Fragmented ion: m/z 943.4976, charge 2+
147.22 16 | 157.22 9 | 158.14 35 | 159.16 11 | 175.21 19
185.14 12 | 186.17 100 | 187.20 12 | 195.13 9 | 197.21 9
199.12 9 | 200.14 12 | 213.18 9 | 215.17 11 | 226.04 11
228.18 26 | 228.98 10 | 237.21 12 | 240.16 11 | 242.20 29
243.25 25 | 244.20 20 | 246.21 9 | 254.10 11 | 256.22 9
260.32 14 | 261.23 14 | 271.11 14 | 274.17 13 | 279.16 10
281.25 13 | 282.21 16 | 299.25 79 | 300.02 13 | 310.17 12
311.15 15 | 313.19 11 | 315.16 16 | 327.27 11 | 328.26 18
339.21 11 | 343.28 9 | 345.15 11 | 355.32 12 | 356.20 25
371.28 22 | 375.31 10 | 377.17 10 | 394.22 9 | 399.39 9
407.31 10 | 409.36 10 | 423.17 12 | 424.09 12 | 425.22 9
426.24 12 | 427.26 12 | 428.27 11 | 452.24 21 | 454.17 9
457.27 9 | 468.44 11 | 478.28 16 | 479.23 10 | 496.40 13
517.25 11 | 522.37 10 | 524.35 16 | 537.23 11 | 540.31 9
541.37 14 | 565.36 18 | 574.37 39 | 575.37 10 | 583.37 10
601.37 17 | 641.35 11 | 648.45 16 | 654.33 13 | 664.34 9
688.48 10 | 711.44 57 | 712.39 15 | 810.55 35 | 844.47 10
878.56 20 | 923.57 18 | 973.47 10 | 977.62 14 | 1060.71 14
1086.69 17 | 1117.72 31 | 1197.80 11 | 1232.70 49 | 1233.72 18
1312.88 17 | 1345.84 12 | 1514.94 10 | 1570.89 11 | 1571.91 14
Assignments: y1 +K 147.22, y2 +I 260.32, y4 +QE 517.25, y5 +G 574.37, y6 +H 711.44, y7 +V 810.55, y8 +I 923.57, y9 +H 1060.71, y10 +G 1117.72, y11 +N(deam) 1232.70, y12 +L 1345.84, b2 +NA 186.17, b3 +I 299.25, b4 +Q 427.26, b5 +N 541.37, b6 +L 654.33, b12 1312.88, y3-H2O 371.28, y14-NH3 1570.89, b3-H2O 281.25, b3-NH3 282.21, b4-H2O 409.36, b5-NH3 524.35, a2 158.14, a4 399.39, y5 iso1 575.37, y6 iso1 712.39, y11 iso1 1233.72
Peptide matches:
* NAIQNLN(deam)GHIVHGQEIK (99%)
PTMs: deamidation on N7; Molecular formula: C81H132N26O26; Species: Apis mellifera; Observed mass: 1884.981 Da; Stretches of unproven order: N1-A2, Q14-E15

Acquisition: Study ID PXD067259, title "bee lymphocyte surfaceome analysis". Sample: Apis mellifera. Hemolymph hemocytes pelleted, washed with EDTA-DPBS or EDTA-ABC, cell-surface shaving with trypsin 1 h at 37°C, supernatant further digested 16 h, Omix tip cleanup; nano LC (uPAC column) on Orbitrap Exploris 240, 60 min DDA shotgun. Conditions of this sample: material: hemocytes; extract: cell-surface tryptic shaving peptides. Proteins were subjected to digestion with trypsin. Instrument: Orbitrap Exploris 240, HCD. Fragment masses are of low resolution, good to about 0.5 m/z.